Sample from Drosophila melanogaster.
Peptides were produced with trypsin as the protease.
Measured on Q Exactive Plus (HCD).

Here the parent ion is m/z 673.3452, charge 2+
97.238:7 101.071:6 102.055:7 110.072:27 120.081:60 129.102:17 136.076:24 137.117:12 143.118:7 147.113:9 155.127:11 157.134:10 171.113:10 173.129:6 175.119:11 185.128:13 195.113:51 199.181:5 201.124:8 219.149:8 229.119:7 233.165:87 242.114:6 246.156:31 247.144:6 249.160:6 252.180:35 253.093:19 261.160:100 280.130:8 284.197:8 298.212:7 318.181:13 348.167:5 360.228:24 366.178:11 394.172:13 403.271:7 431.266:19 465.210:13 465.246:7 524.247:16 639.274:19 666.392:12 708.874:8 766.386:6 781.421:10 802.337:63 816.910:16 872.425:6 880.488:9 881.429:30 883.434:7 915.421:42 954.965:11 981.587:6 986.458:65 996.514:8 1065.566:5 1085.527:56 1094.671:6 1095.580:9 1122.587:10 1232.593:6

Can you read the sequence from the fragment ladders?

The precursor's neutral mass is 1344.676 Da, given m/z 673.3452 and charge 2+.

Take water plus a proton (19.018) as the start and read the y series from the C-terminus:
y1 175.119: +156.101 = R
y2 246.156: +71.037 = A
y4 524.247: +278.091 = tentatively D + Y, or F + M, or M + M(+15.99), order unknown
y5 639.274: +115.027 = D
y6 802.337: +163.063 = Y
y7 915.421: +113.084 = L/I
y8 986.458: +71.037 = A
y9 1085.527: +99.069 = V
y10 1232.593: +147.066 = F
From: last y ion; to: whole peptide (MH+); difference: 113.09 = L/I

From a start of one proton (1.007), the b ions read from the N-terminal end:
b2 261.160: +260.153 = tentatively F + L/I, order unknown
b3 360.228: +99.068 = V
b4 431.266: +71.038 = A

These singly charged ions give only part of the sequence: LFVALYD[278.091]AR. Leu and Ile weigh the same, so both are written L.

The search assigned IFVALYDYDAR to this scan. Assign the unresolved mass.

278.091 Da is YD, whose residues add up to 278.090.
Total: 1344.671 Da calculated, 1344.676 Da from the precursor.

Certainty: 0.99
Ion assignments:
261.160	b2
233.165	a2
986.458	y8
802.337	y6
120.081	imm(F)
1085.527	y9
915.421	y7
246.156	y2
136.076	imm(Y)
360.228	b3
639.274	y5
431.266	b4
524.247	y4
185.128	internal-AL
318.181	internal-FVA
175.119	y1
157.134	internal-AL-CO
171.113	internal-VA
284.197	internal-VAL
219.149	internal-FV-CO
403.271	a4
143.118	internal-VA-CO
1232.593	y10
247.144	internal-FV